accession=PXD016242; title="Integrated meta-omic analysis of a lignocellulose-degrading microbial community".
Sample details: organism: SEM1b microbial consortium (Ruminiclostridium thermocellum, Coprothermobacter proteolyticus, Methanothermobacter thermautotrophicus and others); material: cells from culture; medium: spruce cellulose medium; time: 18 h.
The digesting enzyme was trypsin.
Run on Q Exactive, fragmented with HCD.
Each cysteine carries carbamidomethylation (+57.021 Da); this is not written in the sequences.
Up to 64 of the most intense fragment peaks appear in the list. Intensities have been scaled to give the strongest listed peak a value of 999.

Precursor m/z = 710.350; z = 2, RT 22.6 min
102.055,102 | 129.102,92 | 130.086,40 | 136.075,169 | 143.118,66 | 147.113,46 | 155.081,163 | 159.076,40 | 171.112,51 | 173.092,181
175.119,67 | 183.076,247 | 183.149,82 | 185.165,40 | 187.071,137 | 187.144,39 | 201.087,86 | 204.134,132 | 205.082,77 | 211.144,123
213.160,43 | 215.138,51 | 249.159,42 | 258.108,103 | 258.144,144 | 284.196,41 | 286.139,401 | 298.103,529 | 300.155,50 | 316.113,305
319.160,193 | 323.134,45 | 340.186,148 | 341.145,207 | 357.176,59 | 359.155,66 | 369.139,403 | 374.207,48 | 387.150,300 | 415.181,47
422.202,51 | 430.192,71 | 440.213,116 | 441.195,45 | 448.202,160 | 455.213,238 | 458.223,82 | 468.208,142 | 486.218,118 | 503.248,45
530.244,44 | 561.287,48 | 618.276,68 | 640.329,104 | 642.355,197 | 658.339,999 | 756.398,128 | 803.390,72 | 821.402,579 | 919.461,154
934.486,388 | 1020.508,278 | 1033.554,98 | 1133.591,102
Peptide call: EADAVIYPLEDGK - high, 99%
Matched intensity: 74% | Backbone bonds with an ion: 11 of 12 | From protein: tRNA-specific 2-thiouridylase MnmA (mnmA, A3DDC8) | Location: 314-326 | Order not shown by the fragments: E1-A2
Fragment annotation: {"a1": 102.055, "y1-H2O": 129.102, "y1-NH3": 130.086, "imm. Y": 136.075, "int(AV-CO)": 143.118, "y1": 147.113, "int(AD-CO)": 159.076, "int(AV)": 171.112, "a2": 173.092, "b2-H2O": 183.076, "int(PL-CO)": 183.149, "int(VI-CO)": 185.165, "int(AD)": 187.071, "b2": 201.087, "y2": 204.134, "int(PL)": 211.144, "int(VI)": 213.160, "int(ADA)": 258.108, "int(AVI)": 284.196, "b3-H2O": 298.103, "b3": 316.113, "y3": 319.160, "int(PLE)": 340.186, "int(ADAV)": 357.176, "a4": 359.155, "b4-H2O": 369.139, "int(IYP)": 374.207, "b4": 387.150, "int(LEDG)": 415.181, "y4-H2O": 430.192, "y4": 448.202, "int(PLED)": 455.213, "a5": 458.223, "b5-H2O": 468.208, "b5": 486.218, "int(YPLE)": 503.248, "y5": 561.287, "y6-H2O": 640.329, "y6": 658.339, "y7-H2O": 803.390, "y7": 821.402, "y8": 934.486, "y9": 1033.554}
Probable second peptide in the scan: DGIITYNPEIQR (2+), giving y1 175.119, b3 286.139, y5 642.355, y6 756.398, y7 919.461, y8 1020.508, y9 1133.591